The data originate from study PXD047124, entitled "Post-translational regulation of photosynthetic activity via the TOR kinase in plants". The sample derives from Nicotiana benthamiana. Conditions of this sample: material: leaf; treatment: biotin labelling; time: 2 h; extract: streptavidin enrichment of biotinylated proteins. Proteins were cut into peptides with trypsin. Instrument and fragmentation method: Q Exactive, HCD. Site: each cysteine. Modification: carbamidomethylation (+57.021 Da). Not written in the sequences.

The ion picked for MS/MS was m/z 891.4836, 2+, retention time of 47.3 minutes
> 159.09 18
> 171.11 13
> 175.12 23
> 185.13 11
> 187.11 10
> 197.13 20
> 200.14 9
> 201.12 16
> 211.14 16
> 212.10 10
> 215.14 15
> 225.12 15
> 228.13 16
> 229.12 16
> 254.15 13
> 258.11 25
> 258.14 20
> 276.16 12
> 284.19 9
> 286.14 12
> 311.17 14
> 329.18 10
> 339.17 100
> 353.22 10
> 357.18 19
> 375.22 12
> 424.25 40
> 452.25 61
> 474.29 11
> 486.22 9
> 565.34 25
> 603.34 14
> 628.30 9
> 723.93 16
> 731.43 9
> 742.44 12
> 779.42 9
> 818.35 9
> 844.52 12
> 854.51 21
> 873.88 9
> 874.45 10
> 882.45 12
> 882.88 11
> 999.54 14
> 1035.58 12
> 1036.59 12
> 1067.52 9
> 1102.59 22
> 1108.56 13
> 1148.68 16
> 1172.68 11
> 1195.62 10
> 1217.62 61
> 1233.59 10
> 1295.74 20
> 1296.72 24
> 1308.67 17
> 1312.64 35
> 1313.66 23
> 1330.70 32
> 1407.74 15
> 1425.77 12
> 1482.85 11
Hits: {"[Gln->pyro-Glu]-QINLLDEELKEVVEK": "confident"}
PTMs: cyclisation to pyroglutamate on the N-terminus
Mass error: +3.8 ppm
Cleavages seen: 11 of 14
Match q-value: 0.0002
Measured neutral mass: 1780.953 Da
Order taken from the database: Q1-I2, E14-K15
Marked peaks:
- a2, 197.13
- internal IN-CO, 200.14
- internal LD-CO, 201.12
- b2, 225.12
- internal IN, 228.13
- internal LD, 229.12
- y2-H2O, 258.14
- y2, 276.16
- a3, 311.17
- b3, 339.17
- y3, 375.22
- a4, 424.25
- b4, 452.25
- y4, 474.29
- b5, 565.34
- y5, 603.34
- y6, 731.43
- y13++, 779.42
- y7, 844.52
- y9, 1102.59
- y10, 1217.62
- b11, 1308.67
- y11-NH3, 1313.66
- y11, 1330.70
- b12, 1407.74
- y12-H2O, 1425.77